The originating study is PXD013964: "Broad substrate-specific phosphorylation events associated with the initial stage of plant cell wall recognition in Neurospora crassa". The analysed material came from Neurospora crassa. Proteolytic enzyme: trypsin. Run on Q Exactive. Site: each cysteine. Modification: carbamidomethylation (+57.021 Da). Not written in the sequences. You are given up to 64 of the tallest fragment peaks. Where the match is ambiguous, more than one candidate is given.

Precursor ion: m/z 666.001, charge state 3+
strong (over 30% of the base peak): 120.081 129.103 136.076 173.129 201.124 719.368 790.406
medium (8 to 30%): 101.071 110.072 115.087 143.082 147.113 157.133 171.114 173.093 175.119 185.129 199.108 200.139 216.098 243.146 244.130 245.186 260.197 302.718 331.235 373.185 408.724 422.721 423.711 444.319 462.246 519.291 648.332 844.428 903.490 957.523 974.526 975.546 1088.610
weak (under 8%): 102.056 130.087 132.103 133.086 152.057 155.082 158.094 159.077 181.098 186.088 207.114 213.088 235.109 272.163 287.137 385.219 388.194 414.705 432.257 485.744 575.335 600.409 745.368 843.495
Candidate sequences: {"KNS(+79.97)KENIQALAAESGLSR": "99%"}
Calculated monoisotopic mass: 1994.9786 Da; Matched intensity: 24%; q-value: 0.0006; From protein: General negative regulator of transcription subunit 4 (NCU04073, Q7RZE6); Protein positions: 893-910; Species: Neurospora crassa; Precursor neutral mass: 1994.981 Da; Stretches of unproven order: K1-N2, S3-Q8, G15-S17
Fragment matches: [(175.119, "y1"), (432.257, "y4"), (519.291, "y5"), (648.332, "y6"), (719.368, "y7"), (790.406, "y8"), (903.490, "y9"), (974.526, "y10"), (243.146, "b2"), (158.094, "y1-NH3"), (101.071, "imm(Q)"), (102.056, "imm(E)")]